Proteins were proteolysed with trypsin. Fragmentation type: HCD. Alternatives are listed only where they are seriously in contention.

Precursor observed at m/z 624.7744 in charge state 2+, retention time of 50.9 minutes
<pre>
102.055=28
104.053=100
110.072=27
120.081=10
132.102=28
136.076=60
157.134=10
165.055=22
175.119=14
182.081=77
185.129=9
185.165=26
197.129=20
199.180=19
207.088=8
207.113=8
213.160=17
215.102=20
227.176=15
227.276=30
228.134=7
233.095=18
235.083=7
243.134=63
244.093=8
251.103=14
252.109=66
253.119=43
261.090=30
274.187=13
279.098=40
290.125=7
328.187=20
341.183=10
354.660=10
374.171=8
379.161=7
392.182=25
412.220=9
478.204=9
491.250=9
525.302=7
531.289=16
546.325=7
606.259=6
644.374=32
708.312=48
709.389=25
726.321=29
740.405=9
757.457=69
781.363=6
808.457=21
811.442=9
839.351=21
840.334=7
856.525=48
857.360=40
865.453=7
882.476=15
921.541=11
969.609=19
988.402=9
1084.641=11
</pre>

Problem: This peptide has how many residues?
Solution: It has 10 residues.

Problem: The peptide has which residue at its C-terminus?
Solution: Residue: leucine or isoleucine (L/I).

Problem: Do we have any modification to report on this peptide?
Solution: None.

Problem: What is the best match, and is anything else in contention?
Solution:
1) HNPEFTMMEL [0.99]

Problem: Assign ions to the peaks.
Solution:
ion	m/z
imm. E	102.06
imm. M	104.05
imm. H	110.07
imm. F	120.08
y1	132.10
b2-NH3	235.08
y2-H2O	243.13
b2	252.11
b6-H2O++	354.66
y3-H2O	374.17
y3	392.18
b4	478.20
y5-H2O	606.26
b6-H2O	708.31
b6	726.32
b7-H2O	839.35
b7-NH3	840.33
b7	857.36
b8	988.40
Probably co-isolated: VDLLVYSAGIAK (2+, m/z 624.86): b2 215.10, b3 328.19, y6 546.33, y7 709.39, y8 808.46, y9 921.54